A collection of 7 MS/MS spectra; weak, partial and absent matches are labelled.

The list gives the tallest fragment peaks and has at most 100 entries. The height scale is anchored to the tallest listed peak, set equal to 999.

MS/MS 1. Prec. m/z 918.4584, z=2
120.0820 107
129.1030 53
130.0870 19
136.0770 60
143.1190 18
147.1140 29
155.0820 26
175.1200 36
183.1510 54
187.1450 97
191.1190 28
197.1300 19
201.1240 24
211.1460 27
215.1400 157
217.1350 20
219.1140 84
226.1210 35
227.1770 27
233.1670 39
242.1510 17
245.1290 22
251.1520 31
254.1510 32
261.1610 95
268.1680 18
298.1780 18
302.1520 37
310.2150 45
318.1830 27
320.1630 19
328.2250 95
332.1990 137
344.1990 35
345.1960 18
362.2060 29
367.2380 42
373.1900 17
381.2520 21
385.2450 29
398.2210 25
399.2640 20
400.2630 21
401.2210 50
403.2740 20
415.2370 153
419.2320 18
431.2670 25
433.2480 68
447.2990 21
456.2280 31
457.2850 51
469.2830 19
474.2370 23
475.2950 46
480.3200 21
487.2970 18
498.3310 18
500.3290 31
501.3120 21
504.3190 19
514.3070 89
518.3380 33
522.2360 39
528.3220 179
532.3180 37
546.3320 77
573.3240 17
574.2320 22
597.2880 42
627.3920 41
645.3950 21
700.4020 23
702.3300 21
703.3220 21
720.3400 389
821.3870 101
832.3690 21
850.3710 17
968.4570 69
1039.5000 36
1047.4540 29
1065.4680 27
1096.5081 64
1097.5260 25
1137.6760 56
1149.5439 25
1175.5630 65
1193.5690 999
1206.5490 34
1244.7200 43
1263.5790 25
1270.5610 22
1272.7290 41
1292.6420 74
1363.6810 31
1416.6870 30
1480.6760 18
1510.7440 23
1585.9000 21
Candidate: not identified
Precursor neutral mass: 1834.902 Da

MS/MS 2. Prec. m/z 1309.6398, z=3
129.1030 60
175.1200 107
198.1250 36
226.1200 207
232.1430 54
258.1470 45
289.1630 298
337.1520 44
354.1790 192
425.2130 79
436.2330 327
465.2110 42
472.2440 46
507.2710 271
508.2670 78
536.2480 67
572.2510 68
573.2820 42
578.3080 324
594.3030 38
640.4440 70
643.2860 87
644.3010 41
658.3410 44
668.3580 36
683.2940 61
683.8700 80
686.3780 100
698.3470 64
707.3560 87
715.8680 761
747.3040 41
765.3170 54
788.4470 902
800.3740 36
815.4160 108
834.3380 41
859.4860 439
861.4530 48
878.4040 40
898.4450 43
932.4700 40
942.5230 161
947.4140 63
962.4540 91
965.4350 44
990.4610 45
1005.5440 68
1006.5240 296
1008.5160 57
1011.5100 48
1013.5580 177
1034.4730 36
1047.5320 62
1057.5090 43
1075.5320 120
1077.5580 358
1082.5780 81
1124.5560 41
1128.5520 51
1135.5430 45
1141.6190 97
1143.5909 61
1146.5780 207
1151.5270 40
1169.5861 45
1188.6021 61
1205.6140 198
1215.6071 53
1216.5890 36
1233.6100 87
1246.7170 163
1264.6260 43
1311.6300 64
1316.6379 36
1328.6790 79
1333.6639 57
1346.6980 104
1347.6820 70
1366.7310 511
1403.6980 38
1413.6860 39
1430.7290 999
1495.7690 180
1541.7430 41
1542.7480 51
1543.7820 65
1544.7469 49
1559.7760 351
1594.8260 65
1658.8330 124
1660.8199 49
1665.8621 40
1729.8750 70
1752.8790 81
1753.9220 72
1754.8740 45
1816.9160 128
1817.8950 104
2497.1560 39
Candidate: VDKETLEM[Dioxidation]LASLGMSDTSGISAVEPQQAM[Oxidation]APIAAFGGR
How sure: 55%
Could also be: VDKETLEMLASLGM[Dioxidation]SDTSGISAVEPQQAM[Oxidation]APIAAFGGR [30%]
Protein: Small ribosomal subunit protein eS17y (RPS17B, Q9SJ36)
Precursor neutral mass: 3925.898 Da
Fragment assignments for the first candidate: y14 = 1430.73, y8 = 788.45, y14++ = 715.87, y14-CH4SO = 1366.73, y9 = 859.49, y11 = 1077.56, y15 = 1559.78, y4 = 436.23, y6 = 578.31, y3 = 289.16, y10 = 1006.52, y5 = 507.27, internal-PQ = 226.12, y12 = 1205.61, internal-PQQ = 354.18, y15-CH4SO = 1495.77, y11-CH4SO = 1013.56, y10-CH4SO = 942.52, y18 = 1816.92, y16 = 1658.83, b7 = 815.42, y1 = 175.12, b6 = 686.38, y12-CH4SO = 1141.62, internal-PQQAM[Oxidation]A = 643.29, y14-NH3++ = 707.36, y14-CH4SO++ = 683.87, y17 = 1729.88, internal-PQQAM[Oxidation] = 572.25, y12-NH3 = 1188.60, y13 = 1333.66, y2 = 232.14, y15-NH3 = 1542.75, b4 = 472.24, b19-H2O++ = 990.46, internal-KE = 258.15, y15-H2O = 1541.74, y14-NH3 = 1413.69, b24 = 2497.16, internal-PQ-CO = 198.13, b6-H2O = 668.36, y13-NH3 = 1316.64

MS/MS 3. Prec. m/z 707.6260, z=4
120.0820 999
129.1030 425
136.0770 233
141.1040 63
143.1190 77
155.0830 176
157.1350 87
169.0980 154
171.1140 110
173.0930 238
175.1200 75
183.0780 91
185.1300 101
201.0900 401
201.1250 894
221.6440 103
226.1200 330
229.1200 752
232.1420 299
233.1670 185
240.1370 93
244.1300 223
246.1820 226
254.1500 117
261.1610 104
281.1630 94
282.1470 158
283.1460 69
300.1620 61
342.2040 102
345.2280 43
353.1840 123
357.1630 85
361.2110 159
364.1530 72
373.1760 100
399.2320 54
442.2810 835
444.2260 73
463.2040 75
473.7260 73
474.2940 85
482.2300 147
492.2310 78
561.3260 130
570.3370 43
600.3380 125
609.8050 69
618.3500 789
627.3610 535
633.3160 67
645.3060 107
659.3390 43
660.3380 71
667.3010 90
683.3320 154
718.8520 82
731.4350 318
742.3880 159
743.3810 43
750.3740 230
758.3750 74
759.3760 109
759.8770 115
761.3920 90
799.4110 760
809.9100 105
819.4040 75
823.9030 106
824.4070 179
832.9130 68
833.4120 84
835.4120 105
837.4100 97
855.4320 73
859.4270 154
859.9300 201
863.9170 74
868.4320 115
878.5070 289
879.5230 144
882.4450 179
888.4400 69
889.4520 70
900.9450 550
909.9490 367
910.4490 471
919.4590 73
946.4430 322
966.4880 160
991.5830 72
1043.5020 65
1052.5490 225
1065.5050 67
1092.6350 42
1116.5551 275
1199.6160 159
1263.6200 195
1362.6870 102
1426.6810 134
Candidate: EAVAEYIAHPAHVEFATIFLGSLDKV
How sure: 99%
Mass error: +5.5 ppm
Explained intensity: 39%
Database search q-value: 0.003
Precursor neutral mass: 2826.475 Da
Stretches of unproven order: E1-A2, V3-E14, K25-V26
Fragment assignments: immonium F = 120.08, y6 = 618.35, b17-H2O++ M+1 = 910.45, b2 = 201.09, b17-H2O++ = 909.95, y7 = 731.44, y8 = 878.51, a2 = 173.09, immonium Y = 136.08, b14-H2O++ = 750.37, y2 = 246.18, b16-H2O++ M+1 = 859.93, b15-H2O++ M+1 = 824.41, b18-H2O++ = 966.49, y3 = 361.21, b3-H2O = 282.15, b16-H2O++ = 859.43, b5-H2O = 482.23, y5 = 561.33, y6-H2O = 600.34, b4-H2O = 353.18, b16++ = 868.43, b14++ M+1 = 759.88, b14++ = 759.38, b15-H2O++ = 823.90, internal-GSLD = 373.18, y5++ = 281.16, b2-H2O = 183.08, y4 = 474.29, b15++ M+1 = 833.41, b7-H2O = 758.38, internal-AEY = 364.15, y9 = 991.58, b15++ = 832.91, y10 = 1092.64

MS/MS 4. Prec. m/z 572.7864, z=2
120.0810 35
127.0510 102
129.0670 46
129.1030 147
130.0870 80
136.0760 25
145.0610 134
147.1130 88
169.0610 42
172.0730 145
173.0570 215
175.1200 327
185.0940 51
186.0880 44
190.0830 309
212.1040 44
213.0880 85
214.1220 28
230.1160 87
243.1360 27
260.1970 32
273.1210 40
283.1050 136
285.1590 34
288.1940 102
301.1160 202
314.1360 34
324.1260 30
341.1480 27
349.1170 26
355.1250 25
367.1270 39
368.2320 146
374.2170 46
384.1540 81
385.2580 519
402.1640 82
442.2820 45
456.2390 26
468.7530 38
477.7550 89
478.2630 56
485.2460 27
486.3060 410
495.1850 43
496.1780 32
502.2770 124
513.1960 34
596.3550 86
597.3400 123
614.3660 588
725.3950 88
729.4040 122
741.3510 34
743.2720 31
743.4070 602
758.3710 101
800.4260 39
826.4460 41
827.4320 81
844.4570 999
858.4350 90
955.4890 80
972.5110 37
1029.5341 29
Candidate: N[Deamidated]GQTEQTPLR
How sure: 99%
Mass error: +5.4 ppm
Explained intensity: 69%
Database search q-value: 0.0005
Precursor neutral mass: 1143.558 Da
Stretches of unproven order: P8-L9
Fragment assignments: y7 = 844.46, y6 = 743.41, y5 = 614.37, y3 = 385.26, y4 = 486.31, y1 = 175.12, b2 = 173.06, b3 = 301.12, y3-NH3 = 368.23, b3-H2O = 283.11, a2 = 145.06, y5-NH3 = 597.34, y8-H2O++ = 477.76, y6-H2O = 725.40, internal-QT = 230.12, y5-H2O = 596.36, b4 = 402.16, b4-H2O = 384.15, y7-NH3 = 827.43, y8-NH3 = 955.49, internal-QT-H2O = 212.10, internal-GQ = 186.09, y7-H2O = 826.45, a3 = 273.12, y8 = 972.51, b5-H2O = 513.20, y9 = 1029.53

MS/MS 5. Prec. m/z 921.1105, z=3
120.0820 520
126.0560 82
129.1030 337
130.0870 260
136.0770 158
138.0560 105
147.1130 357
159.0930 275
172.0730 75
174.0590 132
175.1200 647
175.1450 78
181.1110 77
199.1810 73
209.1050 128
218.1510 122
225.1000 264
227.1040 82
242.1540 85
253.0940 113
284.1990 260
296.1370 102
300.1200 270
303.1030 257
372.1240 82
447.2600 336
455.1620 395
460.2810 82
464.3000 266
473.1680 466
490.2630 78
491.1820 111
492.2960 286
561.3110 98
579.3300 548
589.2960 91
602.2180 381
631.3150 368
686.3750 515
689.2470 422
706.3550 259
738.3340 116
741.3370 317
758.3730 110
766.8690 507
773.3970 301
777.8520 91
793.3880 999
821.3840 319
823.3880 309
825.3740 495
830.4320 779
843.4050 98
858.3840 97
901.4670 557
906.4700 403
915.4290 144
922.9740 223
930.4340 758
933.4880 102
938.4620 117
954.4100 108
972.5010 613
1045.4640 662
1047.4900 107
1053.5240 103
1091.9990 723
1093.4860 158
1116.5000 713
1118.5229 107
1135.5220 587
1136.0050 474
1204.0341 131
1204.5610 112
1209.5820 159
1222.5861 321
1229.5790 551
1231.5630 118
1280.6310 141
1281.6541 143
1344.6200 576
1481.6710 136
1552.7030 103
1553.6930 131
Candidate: IGIAHSPAWFEAHDLADSQD[Dehydrated]GASIDR
How sure: 50%
Could also be: IGIAHSPAWFEAHDLADSQDGASID[Dehydrated]R [15%]; IGIAHSPAWFEAHDLADS[Dehydrated]QDGASIDR [10%]; IGIAHSPAWFEAHDLADSQDGAS[Dehydrated]IDR [10%]
Precursor neutral mass: 2760.310 Da
Fragment assignments for the first candidate: y9 = 930.43, y20++ = 1092.00, y11 = 1116.50, y10 = 1045.46, y1 = 175.12, y21++ = 1135.52, y13 = 1344.62, y12 = 1229.58, b6 = 579.33, immonium F = 120.08, b14++ = 766.87, y8-H2O = 825.37, y14++ = 741.34, b5 = 492.30, immonium W = 159.09, a5 = 464.30, internal-HS = 225.10, b3 = 284.20, precursor-NH3+++ = 915.43, b12 = 1280.63, y14 = 1481.67, y22++ = 1204.03, y15 M+1 = 1553.69, internal-AH = 209.11, internal-HD = 253.09, y15 = 1552.70, internal-AHS = 296.14, b9 = 933.49, b6-H2O = 561.31, y8 = 843.41, y4 = 490.26, internal-AH-CO = 181.11

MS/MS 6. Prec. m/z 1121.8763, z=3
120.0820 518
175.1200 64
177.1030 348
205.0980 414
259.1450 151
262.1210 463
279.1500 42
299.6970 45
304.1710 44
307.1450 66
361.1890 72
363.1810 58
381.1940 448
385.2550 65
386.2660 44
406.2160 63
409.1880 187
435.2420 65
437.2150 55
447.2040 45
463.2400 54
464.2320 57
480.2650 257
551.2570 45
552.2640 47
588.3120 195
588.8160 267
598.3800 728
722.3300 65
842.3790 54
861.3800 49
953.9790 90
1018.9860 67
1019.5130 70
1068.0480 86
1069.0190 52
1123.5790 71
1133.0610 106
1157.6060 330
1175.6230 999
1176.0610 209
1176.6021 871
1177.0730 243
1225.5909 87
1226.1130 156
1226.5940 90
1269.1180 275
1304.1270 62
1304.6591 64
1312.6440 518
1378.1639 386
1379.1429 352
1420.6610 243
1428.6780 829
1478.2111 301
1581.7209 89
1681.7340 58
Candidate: GFGFVTMSSVSEVEAAAQQFN[Deamidated]GYELDGRPLR
How sure: 99%
Mass error: +5.7 ppm
Explained intensity: 71%
Precursor neutral mass: 3362.607 Da
Stretches of unproven order: G1-F2, S11-E12, V13-E14, A15-N21, G22-D26, G27-R28, P29-L30
Fragment assignments: y10 = 1175.62, y26++ = 1428.68, y5 = 598.38, immonium F = 120.08, y24++ = 1312.64, b3 = 262.12, a4 = 381.19, b2 = 205.10, y25++ = 1378.16, a2 = 177.10, y10-H2O = 1157.61, y27++ = 1478.21, y23++ = 1269.12, y10++ M+1 = 588.82, y12-NH3 = 1420.66, y21++ = 1176.06, y10++ = 588.31, b4 = 409.19, y17++ = 953.98, b16-H2O = 1581.72, y22++ = 1225.59, y19++ = 1068.05, y3 = 385.26, b7-H2O = 722.33, y1 = 175.12, y24-NH3++ = 1304.13, y5++ = 299.70

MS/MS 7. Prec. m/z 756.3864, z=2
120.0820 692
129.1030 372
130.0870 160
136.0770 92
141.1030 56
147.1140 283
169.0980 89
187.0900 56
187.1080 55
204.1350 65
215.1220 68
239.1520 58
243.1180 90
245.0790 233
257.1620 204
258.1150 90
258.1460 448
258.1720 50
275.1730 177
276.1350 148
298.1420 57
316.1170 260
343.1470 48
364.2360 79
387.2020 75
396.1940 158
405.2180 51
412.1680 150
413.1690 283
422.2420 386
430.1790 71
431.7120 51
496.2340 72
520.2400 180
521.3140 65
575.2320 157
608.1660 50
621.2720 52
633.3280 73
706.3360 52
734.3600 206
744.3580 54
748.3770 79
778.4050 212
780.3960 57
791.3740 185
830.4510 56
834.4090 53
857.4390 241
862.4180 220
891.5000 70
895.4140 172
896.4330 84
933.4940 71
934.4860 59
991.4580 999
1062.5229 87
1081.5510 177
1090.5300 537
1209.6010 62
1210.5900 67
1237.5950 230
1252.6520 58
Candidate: M[Oxidation]LQS[Dehydrated]YLGAEVFQK
How sure: 75%
Precursor neutral mass: 1510.758 Da
Fragment assignments: b9 = 991.46, immonium F = 120.08, b10 = 1090.53, y2-NH3 = 258.15, y3 = 422.24, y1-H2O = 129.10, y1 = 147.11, b11 = 1237.60, b8 = 862.42, y7 = 778.41, b6 = 734.36, y2-H2O = 257.16, b7 = 791.37, y2 = 275.17, y1-NH3 = 130.09, internal-FQ = 276.14, immonium Y = 136.08, b2-H2O = 243.12, y5-NH3 = 633.33, y8 = 891.50, y4 = 521.31, a11 = 1209.60, b5 = 621.27, y3-NH3 = 405.22

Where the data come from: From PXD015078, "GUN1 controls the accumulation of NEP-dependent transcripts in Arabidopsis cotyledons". The sample was obtained from Arabidopsis thaliana. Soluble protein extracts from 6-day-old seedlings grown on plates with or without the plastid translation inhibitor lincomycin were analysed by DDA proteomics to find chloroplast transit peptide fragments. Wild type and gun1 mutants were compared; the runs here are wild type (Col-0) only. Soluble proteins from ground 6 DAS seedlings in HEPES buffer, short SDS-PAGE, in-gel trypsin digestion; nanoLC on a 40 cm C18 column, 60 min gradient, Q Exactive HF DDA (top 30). Cleaved with trypsin.